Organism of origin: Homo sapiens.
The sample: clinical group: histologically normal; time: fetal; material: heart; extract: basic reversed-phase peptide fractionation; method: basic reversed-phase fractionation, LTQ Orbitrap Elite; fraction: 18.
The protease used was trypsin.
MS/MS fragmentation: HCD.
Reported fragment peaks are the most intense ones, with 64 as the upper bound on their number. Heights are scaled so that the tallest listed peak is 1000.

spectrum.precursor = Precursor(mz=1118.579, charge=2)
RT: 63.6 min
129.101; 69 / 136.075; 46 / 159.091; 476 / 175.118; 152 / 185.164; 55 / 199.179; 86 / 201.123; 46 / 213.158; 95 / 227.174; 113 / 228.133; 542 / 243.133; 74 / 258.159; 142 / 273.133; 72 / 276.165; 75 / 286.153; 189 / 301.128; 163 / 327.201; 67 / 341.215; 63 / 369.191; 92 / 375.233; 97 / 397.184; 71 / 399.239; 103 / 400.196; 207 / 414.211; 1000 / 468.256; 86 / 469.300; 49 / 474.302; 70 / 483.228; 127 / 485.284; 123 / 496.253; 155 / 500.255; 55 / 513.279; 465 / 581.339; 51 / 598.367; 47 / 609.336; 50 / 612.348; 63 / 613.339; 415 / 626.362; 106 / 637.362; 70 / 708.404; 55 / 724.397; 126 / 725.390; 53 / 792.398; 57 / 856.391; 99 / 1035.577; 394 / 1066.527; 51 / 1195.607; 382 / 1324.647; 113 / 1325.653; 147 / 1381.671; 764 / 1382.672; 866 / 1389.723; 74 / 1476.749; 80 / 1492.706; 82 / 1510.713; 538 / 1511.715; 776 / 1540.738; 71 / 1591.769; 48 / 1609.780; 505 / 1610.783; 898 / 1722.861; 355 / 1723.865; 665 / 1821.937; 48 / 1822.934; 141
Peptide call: LNWVIVEGEC(cam)PTLSYVVTR selected as M+1
ID confidence: high
Alternative assignments: nothing close
Modified residues: carbamidomethylation on C10
Calculated mass: 2234.1405 Da
Share of listed intensity explained: 86%
Cleavages seen: 15 of 18
Protein: Titin (TTN, Q8WZ42)
What each peak is:
Imm-Y	136.075
Imm-W	159.091
y1	175.118
int. VI-28	185.164
int. LS	201.123
int. VI	213.158
b2	228.133
int. WV-28	258.159
int. NW-28	273.133
y2	276.165
int. WV	286.153
int. NW	301.128
y3	375.233
b3-17	397.184
int. WVI	399.239
int. NWV	400.196
b3	414.211
y4	474.302
a4	485.284
b4-17	496.253
b4	513.279
a5	598.367
b5-17	609.336
b5	626.362
y5	637.362
b6-17	708.404
y6	724.397
y9	1035.577
y10	1195.607
y11	1324.647
y11 iso1	1325.653
y12	1381.671
y12 iso1	1382.672
y13-18	1492.706
y13	1510.713
y13 iso1	1511.715
y14-18	1591.769
y14	1609.780
y14 iso1	1610.783
y15	1722.861
y15 iso1	1723.865
y16	1821.937
y16 iso1	1822.934